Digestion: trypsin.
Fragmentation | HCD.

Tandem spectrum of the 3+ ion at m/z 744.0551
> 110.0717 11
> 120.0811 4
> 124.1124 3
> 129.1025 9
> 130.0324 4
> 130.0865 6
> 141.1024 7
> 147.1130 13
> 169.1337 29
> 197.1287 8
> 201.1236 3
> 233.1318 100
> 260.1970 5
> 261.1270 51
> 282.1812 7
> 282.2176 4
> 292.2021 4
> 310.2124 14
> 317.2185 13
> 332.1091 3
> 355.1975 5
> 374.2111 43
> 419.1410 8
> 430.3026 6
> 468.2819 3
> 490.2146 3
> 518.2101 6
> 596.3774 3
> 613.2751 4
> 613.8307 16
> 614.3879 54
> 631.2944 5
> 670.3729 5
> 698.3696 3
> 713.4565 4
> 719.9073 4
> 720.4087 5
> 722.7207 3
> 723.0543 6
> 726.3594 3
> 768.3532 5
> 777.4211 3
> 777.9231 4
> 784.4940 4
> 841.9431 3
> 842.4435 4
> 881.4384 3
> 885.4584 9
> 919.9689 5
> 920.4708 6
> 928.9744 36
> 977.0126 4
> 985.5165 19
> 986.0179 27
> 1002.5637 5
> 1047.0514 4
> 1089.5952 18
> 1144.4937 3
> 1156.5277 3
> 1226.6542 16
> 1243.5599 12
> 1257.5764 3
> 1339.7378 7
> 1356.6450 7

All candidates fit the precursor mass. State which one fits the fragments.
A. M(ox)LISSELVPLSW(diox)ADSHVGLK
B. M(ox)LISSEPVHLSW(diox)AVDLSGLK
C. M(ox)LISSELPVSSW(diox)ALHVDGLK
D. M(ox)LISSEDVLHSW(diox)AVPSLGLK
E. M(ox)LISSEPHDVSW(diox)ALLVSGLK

D fits best.

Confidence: 90%
Peak labels:
* 147.1130 = y1
* 260.1970 = y2
* 317.2185 = y3
* 430.3026 = y4
* 614.3879 = y6
* 713.4565 = y7
* 784.4940 = y8
* 1002.5637 = y9
* 1089.5952 = y10
* 1226.6542 = y11
* 613.8307 = y11++
* 1339.7378 = y12
* 670.3729 = y12++
* 719.9073 = y13++
* 777.4211 = y14++
* 841.9431 = y15++
* 885.4584 = y16++
* 928.9744 = y17++
* 985.5165 = y18++
* 261.1270 = b2
* 374.2111 = b3
* 129.1025 = y1-H2O
* 130.0865 = y1-NH3
* 596.3774 = y6-H2O
* 919.9689 = y17-H2O++
* 197.1287 = b2-CH4SO
* 310.2124 = b3-CH4SO
* 233.1318 = a2
* 722.7207 = precursor-CH4SO+++
* 201.1236 = internal IS
* 332.1091 = internal SED
* 355.1975 = internal AVPS
* 419.1410 = internal SSED
* 468.2819 = internal PSLGL
* 110.0717 = imm. H
* 720.4087 = y13++ iso1
* 723.0543 = precursor-CH4SO+++ iso1
* 777.9231 = y14++ iso1
* 842.4435 = y15++ iso1
* 920.4708 = y17-H2O++ iso1
* 986.0179 = y18++ iso1